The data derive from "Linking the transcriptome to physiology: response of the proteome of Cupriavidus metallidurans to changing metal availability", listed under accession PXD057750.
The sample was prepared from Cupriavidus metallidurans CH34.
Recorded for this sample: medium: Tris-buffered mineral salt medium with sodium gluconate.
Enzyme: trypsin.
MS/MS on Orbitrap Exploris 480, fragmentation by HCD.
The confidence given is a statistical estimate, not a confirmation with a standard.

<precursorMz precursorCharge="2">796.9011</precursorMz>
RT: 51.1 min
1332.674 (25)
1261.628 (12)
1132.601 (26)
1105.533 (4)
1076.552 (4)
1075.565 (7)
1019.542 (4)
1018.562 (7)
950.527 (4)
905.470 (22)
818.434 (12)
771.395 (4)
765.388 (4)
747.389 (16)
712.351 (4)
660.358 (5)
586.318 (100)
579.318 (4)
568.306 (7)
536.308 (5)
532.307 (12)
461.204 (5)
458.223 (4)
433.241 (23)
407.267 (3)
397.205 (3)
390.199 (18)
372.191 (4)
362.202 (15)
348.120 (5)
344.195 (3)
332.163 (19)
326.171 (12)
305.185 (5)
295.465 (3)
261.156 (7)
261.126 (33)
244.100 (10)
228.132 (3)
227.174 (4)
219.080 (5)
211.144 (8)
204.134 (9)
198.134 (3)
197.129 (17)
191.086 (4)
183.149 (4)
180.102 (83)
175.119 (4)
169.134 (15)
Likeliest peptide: LM(ox)AEGGLSASQVAGTGK (0.99)
PTMs: oxidation on M2
Elemental formula: C65H113N19O25S
Theoretical neutral mass: 1591.7876 Da
Error: +0.0 ppm
Intensity explained: 48%
Cleavages seen: 14 of 16
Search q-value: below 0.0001
Protein: Dihydrolipoyllysine-residue succinyltransferase component of 2-oxoglutarate dehydrogenase complex (sucB, Q1LLP8)
Taxon: Cupriavidus metallidurans
Measured neutral mass: 1591.788 Da
Peaks accounted for: 261.126 b_2+; 1132.601 y_13+; 1332.674 y_15+; 433.241 y_5+; 905.470 y_10+; 332.163 b_3+; 197.129 b_2-CH4SO+; 747.389 y_8+; 362.202 y_4+; 1261.628 y_14+; 532.307 y_6+; 818.434 y_9+; 204.134 y_2+; 1018.562 y_11+; 1075.565 y_12+; 461.204 b_4+; 348.120 M(ox)AE internal; 660.358 y_7+; 305.185 y_3+; 219.080 M(ox)A internal; 191.086 M(ox)A-CO internal; 397.205 b_4-CH4SO+; 344.195 y_4-H2O+; 228.132 QV internal; 198.134 b_2-CH4SO+ 13C